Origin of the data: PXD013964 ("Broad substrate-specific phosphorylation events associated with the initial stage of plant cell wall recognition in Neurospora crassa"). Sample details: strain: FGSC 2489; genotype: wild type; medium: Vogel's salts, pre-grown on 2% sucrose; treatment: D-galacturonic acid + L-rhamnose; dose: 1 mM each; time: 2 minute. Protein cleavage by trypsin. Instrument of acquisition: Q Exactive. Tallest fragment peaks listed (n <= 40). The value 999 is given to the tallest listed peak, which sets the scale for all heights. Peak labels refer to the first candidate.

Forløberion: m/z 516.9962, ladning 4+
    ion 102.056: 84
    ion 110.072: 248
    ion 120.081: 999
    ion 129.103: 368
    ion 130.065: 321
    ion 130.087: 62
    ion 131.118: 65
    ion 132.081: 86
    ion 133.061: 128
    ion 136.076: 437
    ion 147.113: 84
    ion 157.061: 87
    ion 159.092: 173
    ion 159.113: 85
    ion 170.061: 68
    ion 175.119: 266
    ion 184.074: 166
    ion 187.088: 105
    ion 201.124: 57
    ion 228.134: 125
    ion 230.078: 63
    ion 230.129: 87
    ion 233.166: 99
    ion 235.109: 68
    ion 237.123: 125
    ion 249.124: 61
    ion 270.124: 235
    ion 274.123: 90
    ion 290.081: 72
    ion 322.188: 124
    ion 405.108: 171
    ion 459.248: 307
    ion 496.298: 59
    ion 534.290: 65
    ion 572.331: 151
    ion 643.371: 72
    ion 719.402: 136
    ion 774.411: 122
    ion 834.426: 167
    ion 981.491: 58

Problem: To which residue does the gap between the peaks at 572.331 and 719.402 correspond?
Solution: Spacing 147.071 -> phenylalanine (F), residue mass 147.068.

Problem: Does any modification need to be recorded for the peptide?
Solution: No modification to report.

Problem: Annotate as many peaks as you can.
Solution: y1 +R = 175.119; y2 +F = 322.188; y3 +H = 459.248; y3(2+) = 230.129; y4 +I = 572.331; y5 +F = 719.402; y6 +D = 834.426; y7 +F = 981.491; a1 = 102.056; internal DN = 230.078; H immonium = 110.072; F immonium = 120.081; Y immonium = 136.076; W immonium = 159.092

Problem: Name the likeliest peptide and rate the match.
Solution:
1. EWTYKDNFFDFIHFR, very strong, 99%

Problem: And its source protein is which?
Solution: UMTA (NCU05841, Q7S5K2), residues 202 to 216.